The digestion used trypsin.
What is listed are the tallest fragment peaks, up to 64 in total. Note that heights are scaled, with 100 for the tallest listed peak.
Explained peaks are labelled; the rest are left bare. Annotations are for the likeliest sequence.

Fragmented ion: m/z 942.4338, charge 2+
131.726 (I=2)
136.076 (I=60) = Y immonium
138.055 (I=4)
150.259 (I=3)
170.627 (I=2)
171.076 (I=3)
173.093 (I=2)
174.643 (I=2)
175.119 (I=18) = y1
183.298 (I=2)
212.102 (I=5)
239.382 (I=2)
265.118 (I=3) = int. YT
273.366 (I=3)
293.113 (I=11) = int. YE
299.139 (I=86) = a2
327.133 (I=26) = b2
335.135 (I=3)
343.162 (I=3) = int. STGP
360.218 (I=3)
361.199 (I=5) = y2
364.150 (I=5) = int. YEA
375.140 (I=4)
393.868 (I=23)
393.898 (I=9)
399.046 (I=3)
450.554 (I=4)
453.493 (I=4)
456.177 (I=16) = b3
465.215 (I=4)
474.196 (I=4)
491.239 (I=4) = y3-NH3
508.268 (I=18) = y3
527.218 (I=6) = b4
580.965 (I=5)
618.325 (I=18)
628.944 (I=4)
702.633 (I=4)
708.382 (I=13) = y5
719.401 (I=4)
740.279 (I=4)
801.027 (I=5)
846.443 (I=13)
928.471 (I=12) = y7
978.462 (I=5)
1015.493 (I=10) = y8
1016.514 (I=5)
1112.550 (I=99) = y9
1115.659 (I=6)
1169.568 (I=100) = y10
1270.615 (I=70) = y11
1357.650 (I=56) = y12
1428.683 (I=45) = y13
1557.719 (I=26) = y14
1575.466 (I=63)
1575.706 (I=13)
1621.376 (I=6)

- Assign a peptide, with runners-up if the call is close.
  1. YYEASTGPSGYTVFWR | confident, 99%